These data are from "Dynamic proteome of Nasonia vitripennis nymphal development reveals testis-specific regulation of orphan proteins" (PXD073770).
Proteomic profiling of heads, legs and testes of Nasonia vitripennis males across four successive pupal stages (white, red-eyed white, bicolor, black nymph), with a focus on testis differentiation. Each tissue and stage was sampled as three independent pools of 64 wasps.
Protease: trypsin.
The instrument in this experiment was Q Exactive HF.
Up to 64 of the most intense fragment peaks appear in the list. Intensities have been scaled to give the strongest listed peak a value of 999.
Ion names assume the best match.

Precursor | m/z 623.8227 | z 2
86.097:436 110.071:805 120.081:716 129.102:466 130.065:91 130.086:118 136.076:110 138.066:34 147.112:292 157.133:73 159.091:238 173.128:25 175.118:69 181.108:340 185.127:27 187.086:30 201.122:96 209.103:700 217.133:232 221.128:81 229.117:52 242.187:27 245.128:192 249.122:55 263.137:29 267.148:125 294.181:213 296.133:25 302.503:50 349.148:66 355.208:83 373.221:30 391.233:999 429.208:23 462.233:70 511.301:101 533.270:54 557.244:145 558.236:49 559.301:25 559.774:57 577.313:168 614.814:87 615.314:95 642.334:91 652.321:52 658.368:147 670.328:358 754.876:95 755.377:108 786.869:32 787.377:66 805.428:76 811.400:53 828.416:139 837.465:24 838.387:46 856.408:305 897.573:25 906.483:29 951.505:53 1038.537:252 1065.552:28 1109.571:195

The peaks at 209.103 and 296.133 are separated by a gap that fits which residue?
The difference is 87.030, which corresponds to serine (S), residue mass 87.032.

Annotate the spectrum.
86.10 imm L/I, 110.07 imm H, 120.08 imm F, 129.10 y1-H2O, 130.09 y1-NH3, 147.11 y1, 159.09 imm W, 181.11 a2, 209.10 b2, 217.13 internal-PF-CO, 245.13 internal-PF, 294.18 y2, 296.13 b3, 349.15 internal-SNF, 373.22 y3-H2O, 391.23 y3, 462.23 internal-SNFL, 557.24 b5, 559.30 y4-H2O, 577.31 y4, 614.81 precursor-H2O²⁺, 615.31 precursor-H2O²⁺ isotope, 642.33 a6, 652.32 b6-H2O, 670.33 b6, 828.42 a7, 837.47 y6, 856.41 b7, 951.51 y7, 1038.54 y8, 1109.57 y9

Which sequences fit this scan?
#1 HASNFLWPFK [0.99]

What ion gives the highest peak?
That's y3 at m/z 391.233, in other words the last 3 residues (PFK), charge 1+.

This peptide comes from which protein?
Large ribosomal subunit protein uL30 (100122272, A0A7M7QV56), residues 223 to 232.